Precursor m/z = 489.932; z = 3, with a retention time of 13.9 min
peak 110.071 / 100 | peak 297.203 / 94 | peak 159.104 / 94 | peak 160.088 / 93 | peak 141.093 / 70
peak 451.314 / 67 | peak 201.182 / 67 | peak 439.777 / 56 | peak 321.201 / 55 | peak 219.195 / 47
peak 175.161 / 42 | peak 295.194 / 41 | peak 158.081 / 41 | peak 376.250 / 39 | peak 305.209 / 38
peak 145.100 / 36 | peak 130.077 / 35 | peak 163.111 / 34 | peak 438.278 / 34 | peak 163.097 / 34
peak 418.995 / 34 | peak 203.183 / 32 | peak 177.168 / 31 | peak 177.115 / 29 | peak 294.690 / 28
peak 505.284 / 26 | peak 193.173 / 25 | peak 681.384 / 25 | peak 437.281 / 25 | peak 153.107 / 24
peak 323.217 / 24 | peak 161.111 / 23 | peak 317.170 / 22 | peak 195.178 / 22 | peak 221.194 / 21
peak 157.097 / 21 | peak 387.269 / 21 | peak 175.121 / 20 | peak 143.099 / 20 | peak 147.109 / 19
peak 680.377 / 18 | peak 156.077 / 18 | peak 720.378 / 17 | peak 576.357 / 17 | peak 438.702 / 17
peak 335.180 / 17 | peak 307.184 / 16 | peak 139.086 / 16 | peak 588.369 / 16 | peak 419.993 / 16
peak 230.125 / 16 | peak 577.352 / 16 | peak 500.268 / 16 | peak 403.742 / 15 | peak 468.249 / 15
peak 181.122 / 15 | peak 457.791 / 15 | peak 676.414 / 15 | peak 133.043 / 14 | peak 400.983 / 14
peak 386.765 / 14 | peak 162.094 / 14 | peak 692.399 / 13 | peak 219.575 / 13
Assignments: 110.071 imm H | 133.043 imm C(cam) | 294.690 y2 2+ | 305.209 intact tag | 376.250 b1 | 451.314 y1 | 505.284 b2 | 588.369 y2 | 720.378 b4
Sequence: [iTRAQ8plex]-AETNC[Carbamidomethyl]HK[iTRAQ8plex]
Estimated confidence: 55%
Other contenders: another sequence or form (45%)

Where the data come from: Organism of origin: Penaeus vannamei. Sample conditions: material: hepatopancreas; treatment: white spot syndrome virus infection; time: 12 h post infection. Digestion of the proteins employed trypsin. Acquisition was done on Q Exactive HF.